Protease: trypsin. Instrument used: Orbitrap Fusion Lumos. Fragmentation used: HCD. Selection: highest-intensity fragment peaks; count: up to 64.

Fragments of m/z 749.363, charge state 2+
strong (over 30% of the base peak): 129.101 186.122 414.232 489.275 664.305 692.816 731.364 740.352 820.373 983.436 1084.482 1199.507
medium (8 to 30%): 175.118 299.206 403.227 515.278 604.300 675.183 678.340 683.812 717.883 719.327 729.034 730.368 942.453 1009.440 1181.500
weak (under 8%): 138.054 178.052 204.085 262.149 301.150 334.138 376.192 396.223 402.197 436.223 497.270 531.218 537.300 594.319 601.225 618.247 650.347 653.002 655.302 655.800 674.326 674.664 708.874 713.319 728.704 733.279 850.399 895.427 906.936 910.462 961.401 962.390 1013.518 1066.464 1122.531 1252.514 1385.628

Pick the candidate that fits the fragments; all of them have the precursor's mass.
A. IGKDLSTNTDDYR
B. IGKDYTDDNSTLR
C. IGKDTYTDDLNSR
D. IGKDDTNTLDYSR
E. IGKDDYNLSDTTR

(C)

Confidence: 99%
Ions assigned:
175.118 → y1
186.122 → internal GK
262.149 → y2
299.206 → b3
301.150 → internal GKD
376.192 → y3
396.223 → b4-H2O
402.197 → internal GKDT
414.232 → b4
489.275 → y4
497.270 → b5-H2O
515.278 → b5
604.300 → y5
650.347 → a6
655.302 → y11-H2O²⁺
655.800 → y11-H2O²⁺+i
664.305 → y11²⁺
678.340 → b6
683.812 → y12-H2O²⁺
692.816 → y12²⁺
719.327 → y6
740.352 → prec-H2O²⁺
820.373 → y7
983.436 → y8
1009.440 → b9
1066.464 → y9-H2O
1084.482 → y9
1122.531 → b10
1181.500 → y10-H2O
1199.507 → y10